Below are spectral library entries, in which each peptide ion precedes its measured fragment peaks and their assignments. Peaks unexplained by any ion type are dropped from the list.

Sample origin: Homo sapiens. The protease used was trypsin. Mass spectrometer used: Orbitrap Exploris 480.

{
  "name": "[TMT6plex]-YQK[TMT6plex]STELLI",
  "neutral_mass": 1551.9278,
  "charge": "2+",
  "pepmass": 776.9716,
  "peaks": [[136.076,3,"imm(Y)"],[230.170,45,"whole tag"],[365.238,8,"a1"],[393.233,11,"b1"],[493.297,3,"a2"],[521.292,11,"b2"],[850.552,8,"a3"],[878.549,8,"b3"],[937.584,7,"a4"],[965.582,10,"b4"],[1038.637,22,"a5"],[1048.615,6,"b5-H2O"],[1066.629,25,"b5"],[1167.676,76,"a6"],[1177.660,7,"b6-H2O"],[1195.673,100,"b6"],[1308.753,17,"b7"],[1552.937,4,"p"]]
}
Confidence: confident, 99%